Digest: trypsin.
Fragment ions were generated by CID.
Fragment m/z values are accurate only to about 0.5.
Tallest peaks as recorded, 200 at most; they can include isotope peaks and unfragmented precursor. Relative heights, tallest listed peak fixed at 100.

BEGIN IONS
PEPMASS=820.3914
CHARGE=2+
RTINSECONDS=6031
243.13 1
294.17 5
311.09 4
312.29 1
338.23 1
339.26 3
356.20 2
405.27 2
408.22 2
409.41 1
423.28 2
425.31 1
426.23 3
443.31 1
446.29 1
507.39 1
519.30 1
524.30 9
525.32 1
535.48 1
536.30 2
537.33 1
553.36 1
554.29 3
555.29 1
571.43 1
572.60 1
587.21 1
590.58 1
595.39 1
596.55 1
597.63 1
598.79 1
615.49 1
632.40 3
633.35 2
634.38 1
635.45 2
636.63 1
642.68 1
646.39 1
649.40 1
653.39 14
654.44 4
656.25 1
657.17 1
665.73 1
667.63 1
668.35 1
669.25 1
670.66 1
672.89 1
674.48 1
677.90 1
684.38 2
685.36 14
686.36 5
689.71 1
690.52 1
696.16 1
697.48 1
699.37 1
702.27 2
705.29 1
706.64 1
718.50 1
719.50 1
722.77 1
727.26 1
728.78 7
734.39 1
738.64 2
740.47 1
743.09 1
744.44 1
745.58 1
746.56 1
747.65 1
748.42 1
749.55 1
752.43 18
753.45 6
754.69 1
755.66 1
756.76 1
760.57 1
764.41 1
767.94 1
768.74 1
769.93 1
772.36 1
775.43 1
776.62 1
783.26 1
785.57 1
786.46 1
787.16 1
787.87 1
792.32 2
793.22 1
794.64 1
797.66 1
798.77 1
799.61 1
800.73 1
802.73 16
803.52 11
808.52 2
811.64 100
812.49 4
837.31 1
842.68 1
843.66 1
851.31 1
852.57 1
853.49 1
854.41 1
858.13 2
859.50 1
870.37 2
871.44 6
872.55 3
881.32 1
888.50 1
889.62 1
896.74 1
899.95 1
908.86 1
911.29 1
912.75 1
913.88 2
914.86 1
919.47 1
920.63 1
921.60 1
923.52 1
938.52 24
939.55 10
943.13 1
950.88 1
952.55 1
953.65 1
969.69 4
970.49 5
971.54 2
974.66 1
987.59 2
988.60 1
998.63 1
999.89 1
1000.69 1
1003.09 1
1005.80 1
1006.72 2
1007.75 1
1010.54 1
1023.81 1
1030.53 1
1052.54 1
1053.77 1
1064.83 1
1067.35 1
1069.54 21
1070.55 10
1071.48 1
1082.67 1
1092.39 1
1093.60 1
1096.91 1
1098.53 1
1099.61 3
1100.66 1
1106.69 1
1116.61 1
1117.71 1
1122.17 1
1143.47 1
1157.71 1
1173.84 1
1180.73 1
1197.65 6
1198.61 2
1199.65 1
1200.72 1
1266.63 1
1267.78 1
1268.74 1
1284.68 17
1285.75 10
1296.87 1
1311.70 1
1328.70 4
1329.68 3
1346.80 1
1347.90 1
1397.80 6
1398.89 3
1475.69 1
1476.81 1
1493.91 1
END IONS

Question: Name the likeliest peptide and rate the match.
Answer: QNISQMWVETEFK (confident, 99%)

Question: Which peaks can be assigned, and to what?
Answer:
- 294.17: y2
- 339.26: b3-NH3
- 356.20: b3
- 426.23: b4-NH3
- 524.30: y4
- 525.32: y4 M+1
- 554.29: b5-NH3
- 555.29: b5-NH3 M+1
- 653.39: y5
- 654.44: y5 M+1
- 685.36: b6-NH3
- 686.36: b6-NH3 M+1
- 702.27: b6
- 752.43: y6
- 753.45: y6 M+1
- 811.64: precursor-H2O²⁺
- 870.37: b7-H2O
- 871.44: b7-NH3
- 872.55: b7-NH3 M+1
- 938.52: y7
- 939.55: y7 M+1
- 970.49: b8-NH3
- 971.54: b8-NH3 M+1
- 987.59: b8
- 988.60: b8 M+1
- 1069.54: y8
- 1070.55: y8 M+1
- 1099.61: b9-NH3
- 1100.66: b9-NH3 M+1
- 1197.65: y9
- 1198.61: y9 M+1
- 1284.68: y10
- 1285.75: y10 M+1
- 1328.70: b11-H2O
- 1397.80: y11
- 1398.89: y11 M+1

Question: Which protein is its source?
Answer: ribonucleoside-diphosphate reductase (nrdF, A0A0H3K6R4), residues 19 to 31.

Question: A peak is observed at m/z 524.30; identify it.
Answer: Peak at m/z 524.30, assigned y4: the last 4 residues (TEFK), charge 1+.